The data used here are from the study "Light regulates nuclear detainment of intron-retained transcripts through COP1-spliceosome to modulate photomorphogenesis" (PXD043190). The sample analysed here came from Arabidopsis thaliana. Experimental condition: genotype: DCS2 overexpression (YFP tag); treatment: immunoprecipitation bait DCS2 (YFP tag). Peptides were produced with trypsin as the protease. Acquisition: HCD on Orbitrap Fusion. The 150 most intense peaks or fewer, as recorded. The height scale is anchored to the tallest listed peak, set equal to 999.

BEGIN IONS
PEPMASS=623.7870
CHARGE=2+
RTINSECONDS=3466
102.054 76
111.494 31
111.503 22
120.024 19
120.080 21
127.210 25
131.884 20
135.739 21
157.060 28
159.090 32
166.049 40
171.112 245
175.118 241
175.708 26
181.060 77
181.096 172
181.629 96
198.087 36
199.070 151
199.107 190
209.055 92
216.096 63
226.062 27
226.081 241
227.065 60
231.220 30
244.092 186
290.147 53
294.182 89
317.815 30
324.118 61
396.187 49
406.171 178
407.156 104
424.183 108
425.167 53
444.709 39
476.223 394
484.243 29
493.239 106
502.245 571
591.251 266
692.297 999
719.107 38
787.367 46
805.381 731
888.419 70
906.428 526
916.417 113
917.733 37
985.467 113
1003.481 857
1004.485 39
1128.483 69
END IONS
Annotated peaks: 692.297 is y5, 1003.481 is y8, 805.381 is y6, 502.245 is y8^2, 906.428 is y7, 476.223 is y3, 591.251 is y4, 171.112 is int(PT-CO), 175.118 is y1, 226.081 is b2-H2O, 199.107 is int(PT), 244.092 is b2, 181.096 is int(PT-H2O), 985.467 is y8-H2O, 424.183 is b4-H2O, 493.239 is y8-H2O^2, 102.054 is a1, 888.419 is y7-H2O, 216.096 is a2, 324.118 is b3-NH3, 227.065 is b2-NH3, 290.147 is y2, 425.167 is b4-NH3, 787.367 is y6-H2O, 1004.485 is y8+i, 444.709 is y7-H2O^2, 159.090 is imm. W
First choice: ENPTLTDWDR (0.99)
PTMs: none; Formula: C53H79N15O20; Theoretical neutral mass: 1245.5626 Da; Precursor mass error: -2.5 ppm; Intensity explained: 81%; Cleavages seen: 8 of 9; Order not shown by the fragments: E1-N2